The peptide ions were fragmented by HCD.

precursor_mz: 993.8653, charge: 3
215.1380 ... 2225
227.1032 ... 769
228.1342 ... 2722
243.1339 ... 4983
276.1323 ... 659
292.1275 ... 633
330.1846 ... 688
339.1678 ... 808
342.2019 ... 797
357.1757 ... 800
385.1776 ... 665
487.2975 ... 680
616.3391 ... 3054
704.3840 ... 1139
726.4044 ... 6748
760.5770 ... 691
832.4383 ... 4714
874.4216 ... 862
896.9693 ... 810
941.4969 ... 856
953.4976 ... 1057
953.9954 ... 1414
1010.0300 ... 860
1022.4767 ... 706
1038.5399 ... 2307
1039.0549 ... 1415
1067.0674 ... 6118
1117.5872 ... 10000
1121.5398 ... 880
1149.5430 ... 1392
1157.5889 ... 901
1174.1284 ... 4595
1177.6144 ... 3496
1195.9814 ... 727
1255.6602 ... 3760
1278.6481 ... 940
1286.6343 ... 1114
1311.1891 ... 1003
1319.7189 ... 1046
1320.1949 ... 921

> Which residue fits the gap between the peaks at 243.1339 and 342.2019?
Taking the difference yields 99.0680, in agreement with valine (V), residue mass 99.0684.

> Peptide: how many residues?
It contains 27 residues.

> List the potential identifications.
LEVQYLTGGLIEPDTPGRVPLDEALQR
How sure: very high

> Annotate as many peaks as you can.
215.1380  a2
227.1032  int EP
228.1342  int VQ
243.1339  b2
292.1275  int QY
342.2019  b3
357.1757  y6-H2O++
487.2975  y4
616.3391  y5
726.4044  y13++
832.4383  y15++
896.9693  y16++
941.4969  y8
953.4976  y17++
953.9954  y17++ 13C
1010.0300  y18++
1038.5399  y19++
1067.0674  y20++
1117.5872  y21++
1174.1284  y22++
1255.6602  y23++
1311.1891  y24-NH3++

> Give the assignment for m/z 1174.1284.
The ion y22++ gives the peak at m/z 1174.1284; it corresponds to the last 22 residues (LTGGLIEPDTPGRVPLDEALQR), charge 2+.

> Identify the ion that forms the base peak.
m/z 1117.5872 is y21++: the last 21 residues (TGGLIEPDTPGRVPLDEALQR), charge 2+.

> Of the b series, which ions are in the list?
b2 and b3.